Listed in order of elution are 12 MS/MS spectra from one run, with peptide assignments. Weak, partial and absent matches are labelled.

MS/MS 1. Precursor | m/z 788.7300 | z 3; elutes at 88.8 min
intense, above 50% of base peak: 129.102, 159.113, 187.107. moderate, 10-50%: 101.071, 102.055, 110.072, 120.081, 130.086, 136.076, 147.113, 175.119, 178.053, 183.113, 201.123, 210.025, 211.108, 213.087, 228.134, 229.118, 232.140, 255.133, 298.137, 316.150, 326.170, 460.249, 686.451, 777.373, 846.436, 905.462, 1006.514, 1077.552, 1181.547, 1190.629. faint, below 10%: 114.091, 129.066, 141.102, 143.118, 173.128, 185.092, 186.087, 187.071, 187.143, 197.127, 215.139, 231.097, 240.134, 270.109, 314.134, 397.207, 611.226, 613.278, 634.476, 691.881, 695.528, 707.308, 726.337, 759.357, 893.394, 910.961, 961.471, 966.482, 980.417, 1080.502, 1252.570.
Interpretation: SVEVQ[Deamidated]GETETIIATKTTDVEGR - probable, 85% or SVEVQGETETIIATKTTDVEGR selected as M+1 - outside chance, 10%
A deamidated peptide is hard to tell from a heavier isotope of the unmodified one.
Mods: deamidation on Q5 | Error: -0.9 ppm
Interpreted peaks for the first candidate:
imm E: 102.055
a2: 159.113
y1: 175.119
b2: 187.107
y2: 232.140
b3-H2O: 298.137
b3: 316.150
b4-H2O: 397.207
y4: 460.249
y7-H2O: 759.357
y7: 777.373
y8: 905.462
y17²⁺: 910.961
y18-H2O²⁺: 966.482
y9: 1006.514
y10: 1077.552
y11: 1190.629

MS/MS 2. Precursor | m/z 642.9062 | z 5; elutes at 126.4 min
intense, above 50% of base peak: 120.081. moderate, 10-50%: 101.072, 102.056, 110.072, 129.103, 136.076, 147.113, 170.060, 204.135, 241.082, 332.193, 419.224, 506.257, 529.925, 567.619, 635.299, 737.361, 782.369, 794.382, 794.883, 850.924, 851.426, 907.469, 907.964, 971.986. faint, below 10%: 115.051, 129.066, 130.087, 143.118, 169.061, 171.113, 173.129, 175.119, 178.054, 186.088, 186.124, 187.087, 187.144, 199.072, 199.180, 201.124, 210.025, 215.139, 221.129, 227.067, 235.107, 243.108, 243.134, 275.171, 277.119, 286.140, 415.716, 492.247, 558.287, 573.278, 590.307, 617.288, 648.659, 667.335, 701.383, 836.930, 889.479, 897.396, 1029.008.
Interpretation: [Carbamyl]-MRLEKEIETYHNLLEGGQEDFESSGAGK - secure, 99%
Mods: carbamylation on the N-terminus | Error: +0.3 ppm
Interpreted peaks:
imm Q: 101.072
imm E: 102.056
imm H: 110.072
internal GG: 115.051
imm F: 120.081
internal GA: 129.066
y1-H2O: 129.103
y1-NH3: 130.087
imm Y: 136.076
y1: 147.113
internal GQ: 186.088
y2-H2O: 186.124
y2: 204.135
internal LE-CO: 215.139
internal GGQ: 243.108
internal LE: 243.134
y3: 275.171
internal FE: 277.119
y4: 332.193
b6²⁺: 415.716
y5: 419.224
y6: 506.257
b12³⁺: 529.925
b13³⁺: 567.619
b4: 573.278
y7-H2O: 617.288
y7: 635.299
b16³⁺: 667.335
b5: 701.383
b11²⁺: 737.361
y8: 782.369
b12²⁺: 794.382
b12²⁺ iso1: 794.883
b13²⁺: 850.924
b13²⁺ iso1: 851.426
y9: 897.396
b14²⁺: 907.469
b14²⁺ iso1: 907.964
b15²⁺: 971.986
b17²⁺: 1029.008

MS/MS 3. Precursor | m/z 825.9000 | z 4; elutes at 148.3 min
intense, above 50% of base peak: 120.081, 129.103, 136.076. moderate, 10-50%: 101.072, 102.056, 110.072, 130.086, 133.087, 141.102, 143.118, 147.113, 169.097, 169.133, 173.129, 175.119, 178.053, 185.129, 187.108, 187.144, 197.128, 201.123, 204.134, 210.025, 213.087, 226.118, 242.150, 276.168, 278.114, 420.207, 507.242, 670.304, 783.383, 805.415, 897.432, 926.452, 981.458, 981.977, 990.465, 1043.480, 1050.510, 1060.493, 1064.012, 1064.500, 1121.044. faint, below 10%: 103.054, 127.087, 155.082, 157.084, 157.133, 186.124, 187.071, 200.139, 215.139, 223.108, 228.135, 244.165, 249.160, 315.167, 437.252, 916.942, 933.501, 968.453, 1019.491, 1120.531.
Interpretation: GLVLRNEKC[Carbamidomethyl]HDYYTTEFLYNLYSSEGK selected as M+1 - probable, 90%
Mods: carbamidomethylation on C9
Interpreted peaks:
imm E: 102.056
imm H: 110.072
imm F: 120.081
y1-H2O: 129.103
y1-NH3: 130.086
imm Y: 136.076
a2: 143.118
y1: 147.113
y2-H2O: 186.124
internal EG: 187.071
y2-NH3: 187.108
internal NL-CO: 200.139
y2: 204.134
internal NL: 228.135
internal YN: 278.114
y3-H2O: 315.167
y4: 420.207
y5: 507.242
y6: 670.304
y7: 783.383
y8: 897.432
b15-H2O²⁺: 916.942
b16-H2O²⁺: 981.458
b16²⁺: 990.465
y9-NH3: 1043.480
y9: 1060.493
b17²⁺: 1064.012
b18²⁺: 1120.531

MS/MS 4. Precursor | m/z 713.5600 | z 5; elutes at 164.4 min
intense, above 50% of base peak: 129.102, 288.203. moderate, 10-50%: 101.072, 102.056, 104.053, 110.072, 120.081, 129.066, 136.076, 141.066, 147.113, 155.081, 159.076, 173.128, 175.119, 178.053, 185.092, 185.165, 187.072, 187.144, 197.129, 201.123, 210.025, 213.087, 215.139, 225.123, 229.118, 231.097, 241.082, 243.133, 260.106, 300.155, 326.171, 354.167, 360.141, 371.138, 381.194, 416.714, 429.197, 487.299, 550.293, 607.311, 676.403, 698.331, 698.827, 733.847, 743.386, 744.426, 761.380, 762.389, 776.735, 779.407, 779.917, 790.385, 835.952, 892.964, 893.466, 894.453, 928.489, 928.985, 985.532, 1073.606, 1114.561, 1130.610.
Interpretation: KKEKEFEETMDALQADIDQLEAEKAELKQR - probable, 90%
Mods: none | Error: -5.3 ppm
Interpreted peaks:
imm Q: 101.072
imm E: 102.056
imm M: 104.053
imm F: 120.081
b2²⁺: 129.102
y1: 175.119
internal DAL: 300.155
internal EET: 360.141
b11²⁺: 698.331
b11²⁺ iso1: 698.827
b12²⁺: 733.847
y6: 744.426
y13²⁺: 779.407
b13²⁺: 790.385
y14²⁺: 835.952
y15²⁺: 893.466
y16²⁺: 928.985

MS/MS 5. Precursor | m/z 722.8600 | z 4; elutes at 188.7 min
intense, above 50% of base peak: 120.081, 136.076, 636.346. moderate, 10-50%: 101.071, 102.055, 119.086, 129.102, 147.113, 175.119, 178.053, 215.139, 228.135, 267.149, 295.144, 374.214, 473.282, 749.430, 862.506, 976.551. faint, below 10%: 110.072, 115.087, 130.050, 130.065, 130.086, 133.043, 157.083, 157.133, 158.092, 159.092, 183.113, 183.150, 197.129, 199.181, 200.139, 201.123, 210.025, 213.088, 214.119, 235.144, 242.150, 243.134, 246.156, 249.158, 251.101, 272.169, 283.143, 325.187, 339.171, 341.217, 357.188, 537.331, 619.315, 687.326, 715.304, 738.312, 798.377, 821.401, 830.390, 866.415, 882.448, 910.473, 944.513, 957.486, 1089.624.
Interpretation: FFYSDQNVDSRDPVQ[Deamidated]LNLLYVQAR - uncertain, 40% or FFYSDQN[Deamidated]VDSRDPVQLNLLYVQAR - outside chance, 30% or FFYSDQ[Deamidated]NVDSRDPVQLNLLYVQAR - outside chance, 15% or another sequence or form - outside chance, 15%
Positional isomers that this scan does not fully resolve.
Interpreted peaks for the first candidate:
imm Q: 101.071
imm F: 120.081
imm Y: 136.076
y1-NH3: 158.092
y1: 175.119
internal PV: 197.129
internal LN-CO: 200.139
internal DP: 213.088
internal NV: 214.119
internal Q[Deamidated]L-CO: 215.139
internal LN: 228.135
internal Q[Deamidated]L: 243.134
y2: 246.156
internal YS: 251.101
a2: 267.149
b2: 295.144
internal LNL: 341.217
y3-NH3: 357.188
y3: 374.214
y4: 473.282
y5-NH3: 619.315
y5: 636.346
y6: 749.430
y7: 862.506
y8: 976.551

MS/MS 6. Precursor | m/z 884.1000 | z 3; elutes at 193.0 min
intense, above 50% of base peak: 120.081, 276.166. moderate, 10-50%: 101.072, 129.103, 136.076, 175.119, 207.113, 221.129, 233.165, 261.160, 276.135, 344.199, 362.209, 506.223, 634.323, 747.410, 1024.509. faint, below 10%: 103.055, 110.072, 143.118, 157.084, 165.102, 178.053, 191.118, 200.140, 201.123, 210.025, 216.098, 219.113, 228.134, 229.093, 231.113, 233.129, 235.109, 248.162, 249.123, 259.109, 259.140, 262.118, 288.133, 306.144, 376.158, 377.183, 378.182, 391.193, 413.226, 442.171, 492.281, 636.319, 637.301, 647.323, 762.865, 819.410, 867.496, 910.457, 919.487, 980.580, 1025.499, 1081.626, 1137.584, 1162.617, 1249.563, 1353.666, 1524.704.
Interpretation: LFTFQFNN[Deamidated]LGNTDINYIKDDTR - uncertain, 40% or LFTFQFN[Deamidated]NLGNTDINYIKDDTR - outside chance, 30% or LFTFQ[Deamidated]FNNLGNTDINYIKDDTR - outside chance, 15% or LFTFQFNNLGNTDINYIKDDTR selected as M+1 - outside chance, 10%
Interpreted peaks for the first candidate:
imm Q: 101.072
imm F: 120.081
imm Y: 136.076
y1: 175.119
internal IN-CO: 200.140
internal NT: 216.098
internal FT-CO: 221.129
internal IN: 228.134
internal FT-H2O: 231.113
a2: 233.165
internal FT: 249.123
y2-NH3: 259.140
b2: 261.160
internal FN: 262.118
internal FQ: 276.135
y2: 276.166
b3-H2O: 344.199
b3: 362.209
internal TFQ: 377.183
y3: 391.193
y4: 506.223
y5: 634.323
y6: 747.410
y13²⁺: 762.865
y14²⁺: 819.410
y7: 910.457
y8: 1024.509
y9: 1137.584
y11: 1353.666
y13: 1524.704

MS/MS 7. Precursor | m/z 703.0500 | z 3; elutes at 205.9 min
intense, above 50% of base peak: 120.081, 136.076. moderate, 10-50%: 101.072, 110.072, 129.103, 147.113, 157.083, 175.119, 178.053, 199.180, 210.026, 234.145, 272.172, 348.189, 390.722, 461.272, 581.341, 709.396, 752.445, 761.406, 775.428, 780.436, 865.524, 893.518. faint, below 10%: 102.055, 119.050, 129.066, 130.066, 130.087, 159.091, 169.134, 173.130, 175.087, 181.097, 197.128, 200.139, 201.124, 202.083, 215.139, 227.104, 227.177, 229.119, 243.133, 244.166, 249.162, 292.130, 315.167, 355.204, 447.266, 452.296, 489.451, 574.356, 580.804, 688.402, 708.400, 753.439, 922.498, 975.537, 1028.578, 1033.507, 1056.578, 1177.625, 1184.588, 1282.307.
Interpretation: RPVVEQALYQFSNLLNSK selected as M+1 - probable, 90%
Mods: none
Interpreted peaks:
imm Q: 101.072
imm E: 102.055
imm F: 120.081
y1-H2O: 129.103
y1-NH3: 130.087
imm Y: 136.076
y1: 147.113
internal PV-CO: 169.134
internal PV: 197.128
internal LL-CO: 199.180
internal VE-CO: 201.124
internal SN: 202.083
internal LL: 227.177
internal VE: 229.119
y2: 234.145
internal YQ: 292.130
internal SNL: 315.167
y3: 348.189
b6²⁺: 355.204
b7²⁺: 390.722
b8²⁺: 447.266
b4: 452.296
y4: 461.272
y5: 574.356
b5: 581.341
y6: 688.402
b6: 709.396
a7: 752.445
y7: 775.428
b7: 780.436
a8: 865.524
b8: 893.518
y8: 922.498
b9: 1056.578

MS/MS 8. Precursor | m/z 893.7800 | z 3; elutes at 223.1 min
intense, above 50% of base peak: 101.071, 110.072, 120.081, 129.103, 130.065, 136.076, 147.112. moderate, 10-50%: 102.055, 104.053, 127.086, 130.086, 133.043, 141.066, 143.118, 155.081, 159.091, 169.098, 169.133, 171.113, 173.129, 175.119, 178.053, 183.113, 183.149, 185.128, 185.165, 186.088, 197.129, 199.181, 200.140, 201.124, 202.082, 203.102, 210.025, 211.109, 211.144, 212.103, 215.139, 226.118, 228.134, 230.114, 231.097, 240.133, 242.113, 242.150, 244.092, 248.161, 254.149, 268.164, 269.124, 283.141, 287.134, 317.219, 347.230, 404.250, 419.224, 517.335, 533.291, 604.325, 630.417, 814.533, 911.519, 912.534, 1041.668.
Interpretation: GTQLMN[Deamidated]GTSMSSPNAC[Carbamidomethyl]GGIALILSGLK - uncertain, 55% or GTQLMNGTSMSSPNAC[Carbamidomethyl]GGIALILSGLK selected as M+1 - outside chance, 20% or GTQLMNGTSMSSPN[Deamidated]AC[Carbamidomethyl]GGIALILSGLK - outside chance, 15%
Interpreted peaks for the first candidate:
imm Q: 101.071
imm M: 104.053
y1-H2O: 129.103
y1-NH3: 130.086
imm C(cam): 133.043
b2-H2O: 141.066
y1: 147.112
b3-H2O: 269.124
b3: 287.134
y3: 317.219
y4: 404.250
y5: 517.335
y6: 630.417
y8: 814.533
y11: 1041.668

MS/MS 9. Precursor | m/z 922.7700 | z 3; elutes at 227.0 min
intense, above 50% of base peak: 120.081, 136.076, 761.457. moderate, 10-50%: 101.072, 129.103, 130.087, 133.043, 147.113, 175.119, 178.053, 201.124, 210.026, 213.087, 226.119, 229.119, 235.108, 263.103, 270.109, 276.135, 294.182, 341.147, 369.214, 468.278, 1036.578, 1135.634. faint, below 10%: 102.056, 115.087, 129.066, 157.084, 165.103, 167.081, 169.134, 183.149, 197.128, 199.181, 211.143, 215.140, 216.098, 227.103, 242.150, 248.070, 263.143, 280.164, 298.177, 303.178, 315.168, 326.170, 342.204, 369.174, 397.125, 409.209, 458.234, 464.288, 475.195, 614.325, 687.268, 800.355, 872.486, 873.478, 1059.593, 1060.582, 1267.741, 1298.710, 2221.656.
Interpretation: FDC[Carbamidomethyl]SSAPDIC[Carbamidomethyl]SNLYVFQPSLAVFK selected as M+1 - probable, 85% or another sequence or form - outside chance, 15%
Mods: carbamidomethylation on C3 and carbamidomethylation on C10
Interpreted peaks:
imm Q: 101.072
imm F: 120.081
y1-H2O: 129.103
y1-NH3: 130.087
imm C(cam): 133.043
imm Y: 136.076
y1: 147.113
y3²⁺: 197.128
internal SL: 201.124
internal PD: 213.087
internal QP: 226.119
internal DI: 229.119
a2: 235.108
internal C[Carbamidomethyl]S: 248.070
b2: 263.103
internal FQ: 276.135
internal PSL-H2O: 280.164
y2: 294.182
internal PSL: 298.177
internal SNL: 315.168
internal PDI: 326.170
internal PSLA: 369.214
y4: 464.288
internal IC[Carbamidomethyl]SN: 475.195
y7: 761.457
y8-NH3: 872.486
y9: 1036.578
y10: 1135.634
y11: 1298.710

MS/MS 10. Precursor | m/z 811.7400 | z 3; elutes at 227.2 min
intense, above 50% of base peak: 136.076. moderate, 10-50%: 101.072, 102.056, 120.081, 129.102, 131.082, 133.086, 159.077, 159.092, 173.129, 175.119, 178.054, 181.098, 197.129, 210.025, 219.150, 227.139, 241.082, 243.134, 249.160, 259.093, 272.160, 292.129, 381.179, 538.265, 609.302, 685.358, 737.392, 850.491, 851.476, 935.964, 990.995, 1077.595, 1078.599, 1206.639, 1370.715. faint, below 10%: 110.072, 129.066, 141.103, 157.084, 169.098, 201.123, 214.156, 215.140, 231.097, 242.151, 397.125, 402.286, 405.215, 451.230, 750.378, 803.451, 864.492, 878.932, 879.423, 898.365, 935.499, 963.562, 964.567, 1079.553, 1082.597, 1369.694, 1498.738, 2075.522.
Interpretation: SAIYQLEEEYENLLKASFER selected as M+1 - probable, 90%
Mods: none
Interpreted peaks:
imm Q: 101.072
imm E: 102.056
imm F: 120.081
a2: 131.082
imm Y: 136.076
b2: 159.077
y1: 175.119
internal QL-CO: 214.156
internal LE-CO: 215.140
internal EE-CO: 231.097
internal EE-H2O: 241.082
internal QL: 242.151
internal LE: 243.134
internal EE: 259.093
b3: 272.160
internal YQ: 292.129
internal IYQ: 405.215
y3: 451.230
y4: 538.265
y5: 609.302
y11²⁺: 685.358
y6: 737.392
y7: 850.491
y14²⁺: 878.932
y8: 963.562
y8 iso1: 964.567
y16-NH3²⁺: 990.995
y9: 1077.595
y9 iso1: 1078.599
y10: 1206.639
y11: 1369.694
y12: 1498.738

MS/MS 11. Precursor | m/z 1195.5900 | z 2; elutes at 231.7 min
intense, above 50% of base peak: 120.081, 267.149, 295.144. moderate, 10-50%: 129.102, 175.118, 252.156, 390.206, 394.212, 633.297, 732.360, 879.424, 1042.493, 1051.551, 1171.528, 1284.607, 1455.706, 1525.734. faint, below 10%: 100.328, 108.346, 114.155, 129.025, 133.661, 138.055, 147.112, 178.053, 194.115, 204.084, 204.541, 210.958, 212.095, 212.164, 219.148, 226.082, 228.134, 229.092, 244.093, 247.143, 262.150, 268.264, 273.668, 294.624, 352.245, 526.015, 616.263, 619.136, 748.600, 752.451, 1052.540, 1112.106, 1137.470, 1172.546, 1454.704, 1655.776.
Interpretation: FFVLN[Deamidated]NEAGLLEYFVNEQSR - uncertain, 50% or FFVLNN[Deamidated]EAGLLEYFVNEQSR - uncertain, 40% or FFVLNNEAGLLEYFVNEQSR selected as M+1 - outside chance, 5%
Interpreted peaks for the first candidate:
imm F: 120.081
y1: 175.118
internal FV-CO: 219.148
internal NE-H2O: 226.082
internal NE: 244.093
internal FV: 247.143
y2: 262.150
a2: 267.149
b2: 295.144
y3: 390.206
b3: 394.212
y5-NH3: 616.263
y5: 633.297
y6: 732.360
y7: 879.424
y8: 1042.493
y9: 1171.528
y10: 1284.607
y12: 1454.704
y13: 1525.734

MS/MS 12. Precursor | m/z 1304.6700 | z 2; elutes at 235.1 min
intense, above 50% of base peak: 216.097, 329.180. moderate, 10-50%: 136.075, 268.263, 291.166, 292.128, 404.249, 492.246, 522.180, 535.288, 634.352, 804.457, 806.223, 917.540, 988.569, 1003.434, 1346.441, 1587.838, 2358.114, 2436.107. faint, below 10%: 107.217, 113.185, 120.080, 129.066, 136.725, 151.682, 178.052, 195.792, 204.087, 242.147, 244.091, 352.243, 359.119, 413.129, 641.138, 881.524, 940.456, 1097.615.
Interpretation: TNLYQDDAVTGEAAGLALGLVMLGSK selected as M+1 - probable, 90%
Mods: none
Interpreted peaks:
internal AG: 129.066
imm Y: 136.075
b2: 216.097
internal AGL: 242.147
internal QD: 244.091
y3: 291.166
internal YQ: 292.128
b3: 329.180
internal QDD: 359.119
y4: 404.249
b4: 492.246
internal YQDD: 522.180
y5: 535.288
y6: 634.352
y8: 804.457
y9: 917.540
y10: 988.569
b9-NH3: 1003.434
y17: 1587.838

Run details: The biological material was derived from Homo sapiens. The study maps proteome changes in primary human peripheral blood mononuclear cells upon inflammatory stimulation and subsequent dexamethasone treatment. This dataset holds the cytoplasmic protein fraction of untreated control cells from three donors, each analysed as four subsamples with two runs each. Experimental condition: material: peripheral blood mononuclear cells; treatment: untreated control; extract: cytoplasmic proteins; method: LC-MS/MS, Q Exactive. Enzymatic digestion was performed using trypsin. The fragments were produced by HCD.